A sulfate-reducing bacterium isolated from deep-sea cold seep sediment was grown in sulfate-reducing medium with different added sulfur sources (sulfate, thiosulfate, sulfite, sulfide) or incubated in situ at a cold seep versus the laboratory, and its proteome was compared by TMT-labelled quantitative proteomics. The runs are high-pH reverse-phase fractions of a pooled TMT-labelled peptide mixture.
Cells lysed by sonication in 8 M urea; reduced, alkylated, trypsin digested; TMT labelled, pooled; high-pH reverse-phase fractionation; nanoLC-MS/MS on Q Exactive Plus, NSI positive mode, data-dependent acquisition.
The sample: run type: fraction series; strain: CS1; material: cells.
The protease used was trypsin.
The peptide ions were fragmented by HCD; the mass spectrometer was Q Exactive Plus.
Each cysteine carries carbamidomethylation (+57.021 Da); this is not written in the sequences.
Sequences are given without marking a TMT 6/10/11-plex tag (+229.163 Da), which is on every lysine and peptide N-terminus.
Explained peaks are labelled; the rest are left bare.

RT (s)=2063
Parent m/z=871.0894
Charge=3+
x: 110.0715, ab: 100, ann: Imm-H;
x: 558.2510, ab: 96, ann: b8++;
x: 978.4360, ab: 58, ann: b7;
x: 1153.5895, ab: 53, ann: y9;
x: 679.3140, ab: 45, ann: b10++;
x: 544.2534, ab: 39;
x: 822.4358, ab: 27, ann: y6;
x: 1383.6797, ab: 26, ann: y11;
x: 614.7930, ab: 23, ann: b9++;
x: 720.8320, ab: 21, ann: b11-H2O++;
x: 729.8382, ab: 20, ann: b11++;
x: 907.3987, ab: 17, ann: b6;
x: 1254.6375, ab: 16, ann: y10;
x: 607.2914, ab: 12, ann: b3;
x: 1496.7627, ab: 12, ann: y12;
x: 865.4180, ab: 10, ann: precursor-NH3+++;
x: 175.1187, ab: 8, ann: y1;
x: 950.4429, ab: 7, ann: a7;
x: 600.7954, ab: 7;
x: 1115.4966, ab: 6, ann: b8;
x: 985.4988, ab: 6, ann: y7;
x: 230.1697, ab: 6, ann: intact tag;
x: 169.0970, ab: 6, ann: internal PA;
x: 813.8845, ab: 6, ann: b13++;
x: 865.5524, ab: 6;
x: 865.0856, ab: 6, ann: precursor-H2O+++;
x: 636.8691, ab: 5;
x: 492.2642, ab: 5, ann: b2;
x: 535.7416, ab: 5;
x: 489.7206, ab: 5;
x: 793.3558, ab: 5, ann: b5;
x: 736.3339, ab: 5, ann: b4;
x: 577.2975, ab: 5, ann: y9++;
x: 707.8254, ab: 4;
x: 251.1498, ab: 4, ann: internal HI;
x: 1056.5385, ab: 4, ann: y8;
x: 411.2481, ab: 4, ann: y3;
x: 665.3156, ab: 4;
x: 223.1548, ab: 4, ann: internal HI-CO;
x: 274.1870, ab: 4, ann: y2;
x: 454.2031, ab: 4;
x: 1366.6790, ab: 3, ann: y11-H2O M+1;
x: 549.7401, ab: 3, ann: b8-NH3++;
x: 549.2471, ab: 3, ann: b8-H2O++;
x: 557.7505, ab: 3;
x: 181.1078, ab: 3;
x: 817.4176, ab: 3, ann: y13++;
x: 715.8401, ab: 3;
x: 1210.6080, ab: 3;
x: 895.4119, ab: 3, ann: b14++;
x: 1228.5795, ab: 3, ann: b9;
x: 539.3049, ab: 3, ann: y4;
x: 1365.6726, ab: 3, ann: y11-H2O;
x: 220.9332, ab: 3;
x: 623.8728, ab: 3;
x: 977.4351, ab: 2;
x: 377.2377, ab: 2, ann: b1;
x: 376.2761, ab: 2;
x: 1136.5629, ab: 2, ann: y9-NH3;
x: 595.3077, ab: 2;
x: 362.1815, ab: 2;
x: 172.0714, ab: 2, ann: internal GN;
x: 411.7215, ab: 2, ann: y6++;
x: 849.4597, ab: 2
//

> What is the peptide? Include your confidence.
FDDEGNAHIETPAYPWQHVR [firm, 99%]

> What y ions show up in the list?
y1, y2, y3, y4, y6, y7, y8, y9, y10, y11, y12 and y13.

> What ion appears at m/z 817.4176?
The peak at m/z 817.4176 is the ion y13++, which here means the last 13 residues (HIETPAYPWQHVR), charge 2+.

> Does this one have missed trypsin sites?
No missed sites.

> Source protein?
Molybdopterin molybdenumtransferase (E8L03_13745, A0ABX6NH19), residues 120 to 139; the same sequence is also encoded elsewhere (other genes: 1).